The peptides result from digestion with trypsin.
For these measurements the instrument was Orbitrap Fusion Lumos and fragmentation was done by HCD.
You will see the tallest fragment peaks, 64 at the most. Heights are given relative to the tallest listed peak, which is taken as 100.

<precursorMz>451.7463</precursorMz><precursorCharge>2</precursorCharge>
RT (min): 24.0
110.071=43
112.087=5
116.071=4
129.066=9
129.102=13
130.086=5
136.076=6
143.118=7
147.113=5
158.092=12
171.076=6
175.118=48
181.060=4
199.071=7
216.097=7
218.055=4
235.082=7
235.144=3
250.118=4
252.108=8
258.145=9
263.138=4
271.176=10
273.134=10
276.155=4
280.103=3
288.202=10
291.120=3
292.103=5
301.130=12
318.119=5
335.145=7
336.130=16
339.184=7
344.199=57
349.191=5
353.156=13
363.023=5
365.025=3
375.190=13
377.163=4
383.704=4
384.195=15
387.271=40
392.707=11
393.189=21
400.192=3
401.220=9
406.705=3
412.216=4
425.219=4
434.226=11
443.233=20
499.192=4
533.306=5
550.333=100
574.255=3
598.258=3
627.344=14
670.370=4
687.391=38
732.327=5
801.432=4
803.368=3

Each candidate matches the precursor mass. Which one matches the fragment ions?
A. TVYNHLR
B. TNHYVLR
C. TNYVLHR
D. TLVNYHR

Answer B: TNHYVLR.

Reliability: 0.99
Peak labels:
  110.071 imm(H)
  112.087 imm(R-NH3)
  136.076 imm(Y)
  158.092 y1-NH3
  175.118 y1
  199.071 b2-NH3
  216.097 b2
  235.144 int YV-CO
  252.108 int NH
  263.138 int YV
  271.176 y2-NH3
  273.134 int HY-CO
  288.202 y2
  301.130 int HY
  335.145 b3-H2O
  336.130 b3-NH3
  344.199 y5++
  353.156 b3
  387.271 y3
  392.707 y6-NH3++
  401.220 y6++
  443.233 p-NH3++
  499.192 b4-NH3
  533.306 y4-NH3
  550.333 y4
  598.258 b5-NH3
  670.370 y5-NH3
  687.391 y5
  801.432 y6